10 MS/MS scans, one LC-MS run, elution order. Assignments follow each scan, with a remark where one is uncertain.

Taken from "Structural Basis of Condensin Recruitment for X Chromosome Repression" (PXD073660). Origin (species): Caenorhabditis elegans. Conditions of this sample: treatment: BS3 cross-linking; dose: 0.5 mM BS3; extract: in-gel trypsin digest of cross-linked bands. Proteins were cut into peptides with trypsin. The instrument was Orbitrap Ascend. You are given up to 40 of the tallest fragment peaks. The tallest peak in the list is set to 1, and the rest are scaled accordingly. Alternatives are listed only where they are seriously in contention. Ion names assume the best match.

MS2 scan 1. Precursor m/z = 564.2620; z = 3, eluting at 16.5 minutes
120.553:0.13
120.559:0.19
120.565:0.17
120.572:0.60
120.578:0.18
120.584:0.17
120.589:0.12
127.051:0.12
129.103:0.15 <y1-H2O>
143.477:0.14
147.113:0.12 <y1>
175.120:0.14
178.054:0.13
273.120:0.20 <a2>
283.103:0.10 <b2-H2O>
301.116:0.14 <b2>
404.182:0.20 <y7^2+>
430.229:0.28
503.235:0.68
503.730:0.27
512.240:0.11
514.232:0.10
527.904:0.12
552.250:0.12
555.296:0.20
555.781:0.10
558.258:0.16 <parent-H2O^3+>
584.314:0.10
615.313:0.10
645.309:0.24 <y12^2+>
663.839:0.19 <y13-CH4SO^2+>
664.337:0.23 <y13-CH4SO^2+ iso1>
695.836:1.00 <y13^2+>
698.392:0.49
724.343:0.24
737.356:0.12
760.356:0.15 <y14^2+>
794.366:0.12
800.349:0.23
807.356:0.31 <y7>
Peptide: [Carbamidomethyl]-NETGRPATPTM[Oxidation]EADK
Confidence: 35%

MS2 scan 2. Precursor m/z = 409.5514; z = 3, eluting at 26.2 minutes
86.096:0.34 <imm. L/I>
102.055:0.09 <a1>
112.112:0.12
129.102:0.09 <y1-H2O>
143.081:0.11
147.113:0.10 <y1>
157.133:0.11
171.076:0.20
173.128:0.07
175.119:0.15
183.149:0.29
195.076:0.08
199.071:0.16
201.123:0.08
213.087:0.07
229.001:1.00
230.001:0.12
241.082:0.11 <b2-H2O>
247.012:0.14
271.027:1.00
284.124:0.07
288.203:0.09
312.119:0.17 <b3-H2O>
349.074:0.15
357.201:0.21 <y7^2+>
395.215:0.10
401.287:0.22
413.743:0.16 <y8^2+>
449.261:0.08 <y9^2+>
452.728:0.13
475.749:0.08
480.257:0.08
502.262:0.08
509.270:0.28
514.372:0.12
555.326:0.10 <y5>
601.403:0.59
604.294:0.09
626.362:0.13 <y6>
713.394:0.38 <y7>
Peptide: EEAALSAAHLSK
Confidence: 99%

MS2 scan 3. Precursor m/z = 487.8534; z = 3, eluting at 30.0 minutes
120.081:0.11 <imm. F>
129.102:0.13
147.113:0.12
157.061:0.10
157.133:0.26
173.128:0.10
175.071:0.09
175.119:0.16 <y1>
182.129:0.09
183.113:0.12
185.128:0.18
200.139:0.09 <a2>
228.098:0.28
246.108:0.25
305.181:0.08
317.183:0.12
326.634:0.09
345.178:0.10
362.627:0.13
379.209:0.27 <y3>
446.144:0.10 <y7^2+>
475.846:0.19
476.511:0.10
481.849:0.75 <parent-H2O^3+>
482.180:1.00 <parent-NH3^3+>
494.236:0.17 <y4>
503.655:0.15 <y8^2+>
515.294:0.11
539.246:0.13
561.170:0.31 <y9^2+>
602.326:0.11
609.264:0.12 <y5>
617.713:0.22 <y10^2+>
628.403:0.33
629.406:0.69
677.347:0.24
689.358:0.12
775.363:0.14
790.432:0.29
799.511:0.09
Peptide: QVLDDDEDDGFR, carrying a calcium ion in place of two protons (+37.947 Da) at an undetermined site
Confidence: 90%

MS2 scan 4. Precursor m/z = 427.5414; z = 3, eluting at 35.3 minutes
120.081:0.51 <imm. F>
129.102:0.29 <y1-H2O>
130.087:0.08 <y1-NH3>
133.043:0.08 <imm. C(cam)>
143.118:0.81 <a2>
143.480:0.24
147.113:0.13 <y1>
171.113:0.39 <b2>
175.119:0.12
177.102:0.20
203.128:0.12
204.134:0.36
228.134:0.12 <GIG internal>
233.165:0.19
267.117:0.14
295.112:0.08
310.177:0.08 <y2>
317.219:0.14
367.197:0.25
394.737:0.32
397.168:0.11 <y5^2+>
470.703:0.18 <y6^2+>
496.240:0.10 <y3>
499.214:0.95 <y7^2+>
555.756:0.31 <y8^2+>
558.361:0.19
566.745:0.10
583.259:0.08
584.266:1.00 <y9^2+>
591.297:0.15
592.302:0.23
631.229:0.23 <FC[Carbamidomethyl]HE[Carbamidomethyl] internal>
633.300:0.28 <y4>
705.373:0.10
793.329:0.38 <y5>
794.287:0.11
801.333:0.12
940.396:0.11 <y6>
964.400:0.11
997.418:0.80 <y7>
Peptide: IGIGFC[Carbamidomethyl]HE[Carbamidomethyl]YK
Confidence: 65%
Other contenders: IGIGFC[Carbamidomethyl]H[Carbamidomethyl]EYK - 10%
These differ only in where the modification sits.

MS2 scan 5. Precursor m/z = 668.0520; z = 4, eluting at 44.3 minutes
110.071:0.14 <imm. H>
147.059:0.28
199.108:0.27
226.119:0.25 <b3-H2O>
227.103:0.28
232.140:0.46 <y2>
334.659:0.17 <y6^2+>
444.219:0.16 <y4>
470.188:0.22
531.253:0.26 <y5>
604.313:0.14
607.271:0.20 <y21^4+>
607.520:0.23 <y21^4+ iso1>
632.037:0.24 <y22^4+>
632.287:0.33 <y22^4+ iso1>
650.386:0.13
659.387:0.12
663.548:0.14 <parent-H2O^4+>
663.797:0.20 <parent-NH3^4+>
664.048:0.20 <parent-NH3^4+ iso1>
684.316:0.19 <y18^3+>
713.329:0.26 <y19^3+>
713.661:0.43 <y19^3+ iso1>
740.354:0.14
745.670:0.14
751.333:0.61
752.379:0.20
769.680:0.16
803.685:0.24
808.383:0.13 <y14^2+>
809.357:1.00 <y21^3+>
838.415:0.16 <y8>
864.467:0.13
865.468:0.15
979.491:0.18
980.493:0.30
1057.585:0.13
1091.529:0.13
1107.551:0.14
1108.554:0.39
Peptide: GSVC[Propionamide]NSSNSFHSLNYYGIHSPDGR
Confidence: 35%

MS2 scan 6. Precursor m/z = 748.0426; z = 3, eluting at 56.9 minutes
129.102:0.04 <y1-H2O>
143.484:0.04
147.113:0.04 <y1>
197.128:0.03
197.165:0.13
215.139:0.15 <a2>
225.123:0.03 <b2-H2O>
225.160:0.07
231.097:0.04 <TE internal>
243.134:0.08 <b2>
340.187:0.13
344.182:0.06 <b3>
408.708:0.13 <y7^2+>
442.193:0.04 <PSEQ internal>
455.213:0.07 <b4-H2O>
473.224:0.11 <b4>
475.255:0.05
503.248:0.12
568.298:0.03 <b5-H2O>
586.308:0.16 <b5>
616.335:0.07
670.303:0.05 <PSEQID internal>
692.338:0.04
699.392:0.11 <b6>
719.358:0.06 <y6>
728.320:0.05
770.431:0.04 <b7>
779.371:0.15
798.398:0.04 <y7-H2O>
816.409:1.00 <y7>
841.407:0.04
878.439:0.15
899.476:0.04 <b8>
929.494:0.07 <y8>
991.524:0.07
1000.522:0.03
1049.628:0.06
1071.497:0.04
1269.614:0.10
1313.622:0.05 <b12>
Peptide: [Acetyl]-SITEIIAEADNNIPSEQIDK
Confidence: 85%

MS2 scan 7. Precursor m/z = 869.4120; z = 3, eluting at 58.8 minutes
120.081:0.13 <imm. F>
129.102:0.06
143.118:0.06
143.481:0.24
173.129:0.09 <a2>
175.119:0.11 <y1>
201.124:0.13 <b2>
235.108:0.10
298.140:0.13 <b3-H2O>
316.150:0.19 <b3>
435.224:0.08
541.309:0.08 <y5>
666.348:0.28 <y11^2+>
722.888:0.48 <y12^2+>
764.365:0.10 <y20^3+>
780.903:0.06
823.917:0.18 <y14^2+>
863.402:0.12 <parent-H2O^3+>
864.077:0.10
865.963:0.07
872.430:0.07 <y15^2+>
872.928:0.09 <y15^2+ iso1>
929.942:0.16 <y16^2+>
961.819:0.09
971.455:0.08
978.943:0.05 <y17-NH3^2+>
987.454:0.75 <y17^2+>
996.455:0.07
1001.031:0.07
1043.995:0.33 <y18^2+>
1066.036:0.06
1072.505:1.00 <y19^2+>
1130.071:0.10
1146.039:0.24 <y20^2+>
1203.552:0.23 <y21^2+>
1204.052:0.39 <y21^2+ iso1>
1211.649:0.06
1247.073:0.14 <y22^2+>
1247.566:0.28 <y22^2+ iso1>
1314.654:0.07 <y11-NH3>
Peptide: LSDFGLDDD[Dehydrated]SDLPEFNRFPPATR
Confidence: 80%
Other contenders: LSDFGLDD[Dehydrated]DSDLPEFNRFPPATR - 5%
These differ only in where the modification sits.

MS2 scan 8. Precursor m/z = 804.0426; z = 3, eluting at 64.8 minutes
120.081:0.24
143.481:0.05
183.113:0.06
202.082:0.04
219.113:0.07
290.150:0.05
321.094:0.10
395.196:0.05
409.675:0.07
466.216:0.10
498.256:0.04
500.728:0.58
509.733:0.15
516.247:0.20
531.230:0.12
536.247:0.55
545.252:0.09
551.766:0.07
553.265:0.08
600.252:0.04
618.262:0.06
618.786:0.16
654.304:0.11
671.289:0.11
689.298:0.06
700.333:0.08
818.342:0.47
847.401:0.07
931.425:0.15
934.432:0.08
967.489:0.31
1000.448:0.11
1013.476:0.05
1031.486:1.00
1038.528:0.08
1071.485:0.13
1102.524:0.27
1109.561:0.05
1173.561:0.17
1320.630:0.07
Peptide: no peptide assigned

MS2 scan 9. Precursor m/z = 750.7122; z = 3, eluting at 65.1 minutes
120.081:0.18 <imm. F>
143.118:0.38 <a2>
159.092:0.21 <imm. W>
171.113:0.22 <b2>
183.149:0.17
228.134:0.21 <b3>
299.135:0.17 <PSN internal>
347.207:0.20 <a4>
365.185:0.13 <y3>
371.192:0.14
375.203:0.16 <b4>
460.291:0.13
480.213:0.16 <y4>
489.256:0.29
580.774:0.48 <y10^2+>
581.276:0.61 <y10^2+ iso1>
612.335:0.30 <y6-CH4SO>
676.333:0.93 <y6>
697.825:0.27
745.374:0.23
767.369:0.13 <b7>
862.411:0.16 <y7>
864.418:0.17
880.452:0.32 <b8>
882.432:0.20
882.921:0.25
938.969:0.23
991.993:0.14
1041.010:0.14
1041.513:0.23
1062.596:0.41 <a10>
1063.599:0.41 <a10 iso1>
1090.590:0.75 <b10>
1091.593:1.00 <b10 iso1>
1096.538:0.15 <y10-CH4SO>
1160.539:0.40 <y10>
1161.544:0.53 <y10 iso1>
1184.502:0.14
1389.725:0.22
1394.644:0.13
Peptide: GLGFLQEIPIPSNWPVDAM[Oxidation]K, carrying a sodium ion in place of a proton (+21.982 Da) at an undetermined site
Confidence: 90%

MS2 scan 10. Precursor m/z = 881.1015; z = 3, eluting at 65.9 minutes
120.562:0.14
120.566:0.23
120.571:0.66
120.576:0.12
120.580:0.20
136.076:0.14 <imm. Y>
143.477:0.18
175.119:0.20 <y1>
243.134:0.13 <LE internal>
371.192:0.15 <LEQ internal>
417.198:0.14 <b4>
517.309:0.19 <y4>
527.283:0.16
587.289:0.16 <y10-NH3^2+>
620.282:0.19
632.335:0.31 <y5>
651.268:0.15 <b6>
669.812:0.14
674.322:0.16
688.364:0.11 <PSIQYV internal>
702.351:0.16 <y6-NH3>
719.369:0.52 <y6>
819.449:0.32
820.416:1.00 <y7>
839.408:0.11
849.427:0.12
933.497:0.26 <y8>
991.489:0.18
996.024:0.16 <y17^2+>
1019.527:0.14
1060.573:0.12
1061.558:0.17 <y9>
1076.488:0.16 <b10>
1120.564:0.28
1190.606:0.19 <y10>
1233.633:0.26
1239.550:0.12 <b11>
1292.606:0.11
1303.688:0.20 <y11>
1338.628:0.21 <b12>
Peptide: TDSLSM[Oxidation]PSIQYVLEQLTSN[Deamidated]QTLR
Confidence: 95%